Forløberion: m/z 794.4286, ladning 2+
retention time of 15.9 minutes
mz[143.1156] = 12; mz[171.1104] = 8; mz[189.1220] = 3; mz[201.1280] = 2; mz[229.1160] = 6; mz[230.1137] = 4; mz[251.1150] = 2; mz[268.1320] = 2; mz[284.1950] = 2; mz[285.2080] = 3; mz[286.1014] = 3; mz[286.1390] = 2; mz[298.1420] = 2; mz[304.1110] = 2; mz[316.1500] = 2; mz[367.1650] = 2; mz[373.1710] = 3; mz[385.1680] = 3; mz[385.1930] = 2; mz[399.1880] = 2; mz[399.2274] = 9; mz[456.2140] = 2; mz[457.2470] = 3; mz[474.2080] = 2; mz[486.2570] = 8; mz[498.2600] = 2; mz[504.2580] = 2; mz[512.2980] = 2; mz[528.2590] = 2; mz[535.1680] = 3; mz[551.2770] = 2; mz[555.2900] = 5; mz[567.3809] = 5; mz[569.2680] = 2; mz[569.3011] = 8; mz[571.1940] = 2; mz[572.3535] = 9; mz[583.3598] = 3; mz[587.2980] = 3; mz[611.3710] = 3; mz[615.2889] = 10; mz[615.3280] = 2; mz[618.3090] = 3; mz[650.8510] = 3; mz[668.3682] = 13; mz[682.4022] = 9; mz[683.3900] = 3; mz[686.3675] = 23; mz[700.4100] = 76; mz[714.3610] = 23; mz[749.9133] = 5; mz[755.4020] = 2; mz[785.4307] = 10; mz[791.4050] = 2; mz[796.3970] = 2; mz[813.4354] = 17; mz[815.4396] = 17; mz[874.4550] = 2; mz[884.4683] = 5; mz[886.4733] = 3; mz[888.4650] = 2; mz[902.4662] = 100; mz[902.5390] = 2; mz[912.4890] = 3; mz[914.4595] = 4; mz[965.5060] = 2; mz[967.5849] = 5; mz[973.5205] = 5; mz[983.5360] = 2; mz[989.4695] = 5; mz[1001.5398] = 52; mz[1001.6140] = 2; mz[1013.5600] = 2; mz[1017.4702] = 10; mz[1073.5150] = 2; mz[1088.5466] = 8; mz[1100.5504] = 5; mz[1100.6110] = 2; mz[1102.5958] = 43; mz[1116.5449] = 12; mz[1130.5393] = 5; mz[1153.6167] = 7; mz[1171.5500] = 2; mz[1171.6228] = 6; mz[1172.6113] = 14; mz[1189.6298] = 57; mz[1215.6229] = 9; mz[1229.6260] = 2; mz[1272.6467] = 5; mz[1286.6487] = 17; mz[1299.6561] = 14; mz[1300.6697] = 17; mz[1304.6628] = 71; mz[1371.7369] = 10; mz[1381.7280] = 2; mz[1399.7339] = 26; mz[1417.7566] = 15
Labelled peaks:
143.1156 → a2
171.1104 → b2
189.1220 → y2
201.1280 → int(TV)
229.1160 → int(ID)
284.1950 → b3
286.1014 → int(DST-H2O)
298.1420 → int(IDS-H2O)
304.1110 → int(DST)
316.1500 → int(IDS)
399.2274 → b4
486.2570 → b5
512.2980 → int(QRQV)
528.2590 → int(DQRQ)
569.3011 → b6-H2O
572.3535 → y5
587.2980 → b6
650.8510 → b12²⁺
668.3682 → b7-H2O
683.3900 → y6-NH3
686.3675 → b7
700.4100 → y6
749.9133 → b14²⁺
755.4020 → b8-H2O
785.4307 → parent-H2O²⁺
815.4396 → y7
884.4683 → y8-H2O
888.4650 → b9
902.4662 → y8
983.5360 → y9-H2O
1001.5398 → y9
1102.5958 → y10
1171.6228 → y11-H2O
1172.6113 → b11
1189.6298 → y11
1272.6467 → a12
1286.6487 → y12-H2O
1300.6697 → b12
1304.6628 → y12
1371.7369 → a13
1381.7280 → b13-H2O
1399.7339 → b13
1417.7566 → y13
ID: GIIDSTVSDQRQVVA, 99%
Modified residues: none
Calculated mass: 1586.8264 Da
Matched intensity: 74%
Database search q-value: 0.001
From protein: Plasma membrane calcium-transporting ATPase 1 (ATP2B1, P20020)
Residues: 779-793

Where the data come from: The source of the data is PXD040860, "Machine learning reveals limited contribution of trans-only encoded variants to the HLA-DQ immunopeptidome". Taxon: Homo sapiens. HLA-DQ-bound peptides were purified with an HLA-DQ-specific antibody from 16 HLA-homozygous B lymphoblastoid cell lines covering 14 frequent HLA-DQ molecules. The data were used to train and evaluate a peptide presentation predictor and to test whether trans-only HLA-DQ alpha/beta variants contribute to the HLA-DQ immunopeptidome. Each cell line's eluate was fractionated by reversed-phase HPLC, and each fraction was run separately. Conditions of this sample: run type: fraction series; strain: IHW09060; material: HLA-homozygous B lymphoblastoid cells; medium: RPMI with 15% fetal bovine serum and sodium pyruvate; extract: HLA-DQ-bound peptides (SPVL3 antibody affinity eluate); fraction: RP-HPLC fraction 19. No protease digestion was performed before the peptides were measured. Data were collected on TripleTOF 5600.